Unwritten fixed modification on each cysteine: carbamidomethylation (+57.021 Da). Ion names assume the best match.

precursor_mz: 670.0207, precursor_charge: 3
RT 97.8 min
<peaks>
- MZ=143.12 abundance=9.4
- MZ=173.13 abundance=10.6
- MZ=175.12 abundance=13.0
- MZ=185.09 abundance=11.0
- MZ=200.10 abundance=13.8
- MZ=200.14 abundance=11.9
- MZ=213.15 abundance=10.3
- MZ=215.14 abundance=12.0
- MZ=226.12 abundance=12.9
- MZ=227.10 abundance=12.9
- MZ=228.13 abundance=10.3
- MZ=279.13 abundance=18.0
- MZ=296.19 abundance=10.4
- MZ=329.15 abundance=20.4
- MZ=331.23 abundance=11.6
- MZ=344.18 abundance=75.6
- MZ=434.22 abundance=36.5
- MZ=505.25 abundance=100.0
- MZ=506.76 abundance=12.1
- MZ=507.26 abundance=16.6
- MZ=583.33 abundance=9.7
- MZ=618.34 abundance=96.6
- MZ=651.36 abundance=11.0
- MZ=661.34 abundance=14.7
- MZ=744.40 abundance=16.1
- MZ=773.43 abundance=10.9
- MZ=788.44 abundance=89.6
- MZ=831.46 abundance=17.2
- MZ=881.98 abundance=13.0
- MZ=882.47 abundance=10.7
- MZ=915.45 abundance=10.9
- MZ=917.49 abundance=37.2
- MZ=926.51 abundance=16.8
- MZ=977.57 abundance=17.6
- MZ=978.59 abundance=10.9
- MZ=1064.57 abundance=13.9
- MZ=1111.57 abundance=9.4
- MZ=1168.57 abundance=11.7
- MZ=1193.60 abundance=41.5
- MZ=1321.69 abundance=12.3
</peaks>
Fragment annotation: y_1 at 175.12 | y_3 at 434.22 | y_4 at 505.25 | y_5 at 618.34 | y_7 at 788.44 | y_8 at 917.49 | y_9 at 1064.57 | y_10 at 1193.60 | y_11 at 1321.69 | y_11^2+ at 661.34 | y_14^2+ at 831.46 | y_15^2+ at 881.98 | b_4-H2O at 329.15 | b_9-H2O at 926.51 | internal AQ at 200.10 | internal LN-CO at 200.14 | internal TL at 215.14 | internal LN at 228.13
Call: SGTTLNLKEFEGLLAQMR (99%)
Modifications: none
Elemental formula: C87H146N24O28S
Calculated mass: 2007.0459 Da
Precursor mass error: -2.8 ppm
Share of listed intensity explained: 63%
Protein: LIM and calponin homology domains-containing protein 1 (LIMCH1, Q9UPQ0)
Protein's organism: Homo sapiens
Precursor neutral mass: 2007.040 Da
Residues whose order the peaks leave open: S1-T3, L5-L7, G12-L13, Q16-M17

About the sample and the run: Origin (species): Homo sapiens. The fragmentation method was HCD.